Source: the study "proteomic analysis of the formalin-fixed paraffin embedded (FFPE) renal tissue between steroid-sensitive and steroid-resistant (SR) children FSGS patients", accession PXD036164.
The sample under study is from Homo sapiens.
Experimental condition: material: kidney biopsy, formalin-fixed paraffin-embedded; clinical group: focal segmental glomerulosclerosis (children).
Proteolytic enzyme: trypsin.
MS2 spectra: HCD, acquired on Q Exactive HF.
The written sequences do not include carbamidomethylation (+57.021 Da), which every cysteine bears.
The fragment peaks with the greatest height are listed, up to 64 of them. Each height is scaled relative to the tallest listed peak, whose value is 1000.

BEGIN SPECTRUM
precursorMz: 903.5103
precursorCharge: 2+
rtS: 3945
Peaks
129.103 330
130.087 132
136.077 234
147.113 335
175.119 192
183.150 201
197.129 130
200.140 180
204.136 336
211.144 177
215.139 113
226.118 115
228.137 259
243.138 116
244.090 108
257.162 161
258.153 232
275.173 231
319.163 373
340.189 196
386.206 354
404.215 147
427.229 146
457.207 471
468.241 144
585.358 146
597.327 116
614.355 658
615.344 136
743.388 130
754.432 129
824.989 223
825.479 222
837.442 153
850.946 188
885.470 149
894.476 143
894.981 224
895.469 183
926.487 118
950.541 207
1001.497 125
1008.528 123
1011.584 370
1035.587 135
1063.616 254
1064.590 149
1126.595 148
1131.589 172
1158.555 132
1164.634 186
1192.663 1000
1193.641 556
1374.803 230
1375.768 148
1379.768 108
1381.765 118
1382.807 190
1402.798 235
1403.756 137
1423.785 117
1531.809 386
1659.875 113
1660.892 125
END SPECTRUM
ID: [Formyl]-EIRPALELLEPIEQK
Chance of being right: 55%
Other candidates: -
Observed mass: 1805.006 Da
Peak assignments:
129.103,y1-H2O
130.087,y1-NH3
147.113,y1
243.138,a2
257.162,y2-H2O
275.173,y2
340.189,LEP internal
386.206,y3-H2O
404.215,y3
427.229,b3
597.327,y5-NH3
614.355,y5
743.388,y6
824.989,y14²⁺
837.442,b7
894.981,precursor-NH3²⁺
950.541,b8
1063.616,b9
1192.663,b10
1374.803,a12
1379.768,y12
1402.798,b12
1531.809,b13
1659.875,b14
1660.892,b14 iso1